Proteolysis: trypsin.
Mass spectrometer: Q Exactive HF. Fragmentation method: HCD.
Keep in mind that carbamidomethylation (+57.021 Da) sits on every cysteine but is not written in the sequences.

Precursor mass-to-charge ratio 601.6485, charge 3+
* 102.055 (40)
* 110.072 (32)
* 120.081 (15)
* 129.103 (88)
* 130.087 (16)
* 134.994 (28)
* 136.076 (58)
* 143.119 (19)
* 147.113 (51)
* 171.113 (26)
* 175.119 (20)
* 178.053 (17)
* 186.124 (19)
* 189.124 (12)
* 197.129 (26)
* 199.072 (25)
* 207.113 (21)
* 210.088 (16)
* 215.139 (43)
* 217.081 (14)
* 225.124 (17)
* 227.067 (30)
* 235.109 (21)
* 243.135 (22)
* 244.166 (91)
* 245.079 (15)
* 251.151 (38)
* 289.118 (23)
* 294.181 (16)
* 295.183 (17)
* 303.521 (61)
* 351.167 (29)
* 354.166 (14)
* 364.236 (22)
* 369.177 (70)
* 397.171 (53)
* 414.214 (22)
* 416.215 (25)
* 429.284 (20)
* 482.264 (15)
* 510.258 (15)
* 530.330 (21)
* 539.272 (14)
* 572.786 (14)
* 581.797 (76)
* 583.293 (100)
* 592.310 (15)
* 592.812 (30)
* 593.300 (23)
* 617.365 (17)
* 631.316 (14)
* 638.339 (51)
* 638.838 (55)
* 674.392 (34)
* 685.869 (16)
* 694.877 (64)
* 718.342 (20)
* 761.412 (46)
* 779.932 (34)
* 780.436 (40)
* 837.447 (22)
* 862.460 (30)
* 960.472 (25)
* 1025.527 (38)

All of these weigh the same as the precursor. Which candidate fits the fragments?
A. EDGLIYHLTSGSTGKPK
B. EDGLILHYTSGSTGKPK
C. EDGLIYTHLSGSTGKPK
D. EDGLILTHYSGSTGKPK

The answer is B. Looking at matched b and y ions, we get 13 for A, 15 for B, 12 for C and 13 for D.

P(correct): 99%
Marked peaks:
a1 102.055
imm H 110.072
y1-H2O 129.103
y1-NH3 130.087
imm Y 136.076
int(GL-CO) 143.119
y1 147.113
int(GL) 171.113
int(GK) 186.124
a2 217.081
b2-H2O 227.067
y2 244.166
b2 245.079
int(LH) 251.151
int(ILH) 364.236
b4-H2O 397.171
int(LHY) 414.214
y4 429.284
b5-H2O 510.258
y5 530.330
y11-H2O++ 572.786
y11++ 581.797
y6 617.365
y12++ 638.339
y12++ isotope 638.838
y7 674.392
y13-H2O++ 685.869
y13++ 694.877
y8 761.412
y15++ 779.932
y15++ isotope 780.436
y16++ 837.447
y9 862.460
y10 1025.527